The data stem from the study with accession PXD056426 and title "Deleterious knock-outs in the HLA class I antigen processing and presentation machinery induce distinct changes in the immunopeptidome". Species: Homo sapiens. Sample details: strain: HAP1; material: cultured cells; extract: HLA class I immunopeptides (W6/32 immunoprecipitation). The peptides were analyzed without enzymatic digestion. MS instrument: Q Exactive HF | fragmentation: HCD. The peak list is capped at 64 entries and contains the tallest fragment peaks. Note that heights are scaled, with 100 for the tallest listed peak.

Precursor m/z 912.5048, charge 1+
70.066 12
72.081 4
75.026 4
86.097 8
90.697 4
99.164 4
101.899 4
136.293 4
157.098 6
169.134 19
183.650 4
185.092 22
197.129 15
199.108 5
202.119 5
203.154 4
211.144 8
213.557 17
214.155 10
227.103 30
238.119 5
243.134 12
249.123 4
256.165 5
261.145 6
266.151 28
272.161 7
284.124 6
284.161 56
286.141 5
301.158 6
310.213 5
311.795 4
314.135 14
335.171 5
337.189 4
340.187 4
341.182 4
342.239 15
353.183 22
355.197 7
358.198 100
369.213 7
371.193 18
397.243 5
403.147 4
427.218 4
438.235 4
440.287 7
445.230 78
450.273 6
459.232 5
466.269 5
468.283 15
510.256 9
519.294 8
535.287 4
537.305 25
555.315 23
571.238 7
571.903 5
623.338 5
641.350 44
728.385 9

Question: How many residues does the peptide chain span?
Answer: Length: 9 residues.

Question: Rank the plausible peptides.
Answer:
* LASPVSPEL: near certain, 99%

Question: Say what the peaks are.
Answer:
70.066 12 immonium P
72.081 4 immonium V
75.026 4 none
86.097 8 immonium L/I
90.697 4 none
99.164 4 none
101.899 4 none
136.293 4 none
157.098 6 int(SP-CO)
169.134 19 int(PV-CO)
183.650 4 none
185.092 22 int(SP)
197.129 15 int(PV)
199.108 5 int(PE-CO)
202.119 5 none
203.154 4 none
211.144 8 none
213.557 17 none
214.155 10 none
227.103 30 int(PE)
238.119 5 none
243.134 12 y(2)-H2O
249.123 4 none
256.165 5 none
261.145 6 y(2)
266.151 28 int(SPV-H2O)
272.161 7 b(3)
284.124 6 none
284.161 56 int(SPV)
286.141 5 none
301.158 6 none
310.213 5 none
311.795 4 none
314.135 14 int(SPE)
335.171 5 none
337.189 4 none
340.187 4 y(3)-H2O
341.182 4 none
342.239 15 none
353.183 22 none
355.197 7 int(ASPV)
358.198 100 y(3)
369.213 7 b(4)
371.193 18 int(SPVS)
397.243 5 none
403.147 4 none
427.218 4 y(4)-H2O
438.235 4 none
440.287 7 a(5)
445.230 78 y(4)
450.273 6 b(5)-H2O
459.232 5 none
466.269 5 none
468.283 15 b(5)
510.256 9 int(PVSPE)
519.294 8 none
535.287 4 none
537.305 25 b(6)-H2O
555.315 23 b(6)
571.238 7 none
571.903 5 none
623.338 5 y(6)-H2O
641.350 44 y(6)
728.385 9 y(7)

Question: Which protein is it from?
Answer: E3 ubiquitin-protein ligase UBR4 (UBR4, Q5T4S7), residues 176 to 184.